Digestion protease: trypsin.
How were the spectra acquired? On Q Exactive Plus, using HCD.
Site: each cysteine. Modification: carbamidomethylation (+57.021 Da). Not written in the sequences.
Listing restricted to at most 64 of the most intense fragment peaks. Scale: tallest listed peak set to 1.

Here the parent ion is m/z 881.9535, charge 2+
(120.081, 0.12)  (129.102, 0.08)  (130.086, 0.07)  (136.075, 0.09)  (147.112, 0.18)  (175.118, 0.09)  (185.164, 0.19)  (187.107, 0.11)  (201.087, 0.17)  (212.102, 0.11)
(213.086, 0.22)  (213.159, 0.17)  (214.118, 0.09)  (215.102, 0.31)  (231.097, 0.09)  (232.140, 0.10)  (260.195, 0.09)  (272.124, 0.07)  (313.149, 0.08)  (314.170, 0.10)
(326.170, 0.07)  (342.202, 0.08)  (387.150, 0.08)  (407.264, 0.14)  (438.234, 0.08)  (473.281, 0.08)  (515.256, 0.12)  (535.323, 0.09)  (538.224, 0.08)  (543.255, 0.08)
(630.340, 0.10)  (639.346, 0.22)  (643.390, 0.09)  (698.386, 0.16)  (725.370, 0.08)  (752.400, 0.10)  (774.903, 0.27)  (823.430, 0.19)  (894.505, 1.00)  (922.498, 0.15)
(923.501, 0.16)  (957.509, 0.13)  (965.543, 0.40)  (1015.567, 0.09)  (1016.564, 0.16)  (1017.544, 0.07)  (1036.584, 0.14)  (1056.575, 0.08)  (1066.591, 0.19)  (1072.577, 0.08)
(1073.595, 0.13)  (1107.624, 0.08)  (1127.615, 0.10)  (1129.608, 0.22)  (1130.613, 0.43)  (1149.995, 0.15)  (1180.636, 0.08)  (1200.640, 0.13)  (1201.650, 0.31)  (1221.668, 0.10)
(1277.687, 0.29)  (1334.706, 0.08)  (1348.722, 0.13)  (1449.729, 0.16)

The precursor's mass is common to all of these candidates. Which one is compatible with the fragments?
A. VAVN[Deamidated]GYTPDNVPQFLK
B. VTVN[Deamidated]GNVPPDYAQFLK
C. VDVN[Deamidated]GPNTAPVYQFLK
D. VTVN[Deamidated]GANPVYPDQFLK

Option C.

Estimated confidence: firm
Marked peaks: y1 at 147.11 | y2 at 260.20 | y3 at 407.26 | y4 at 535.32 | y5 at 698.39 | y7 at 894.51 | y8 at 965.54 | y9 at 1066.59 | y10 at 1180.64 | y11 at 1277.69 | y11^2+ at 639.35 | y12 at 1334.71 | y13 at 1449.73 | y13^2+ at 725.37 | y14^2+ at 774.90 | b2 at 215.10 | b3 at 314.17 | y1-18 at 129.10 | y1-17 at 130.09 | y11-18^2+ at 630.34 | a2 at 187.11 | internal PN at 212.10 | internal VN[Deamidated]G at 272.12 | internal PNT at 313.15 | internal DVN[Deamidated]G at 387.15 | immonium F at 120.08 | immonium Y at 136.08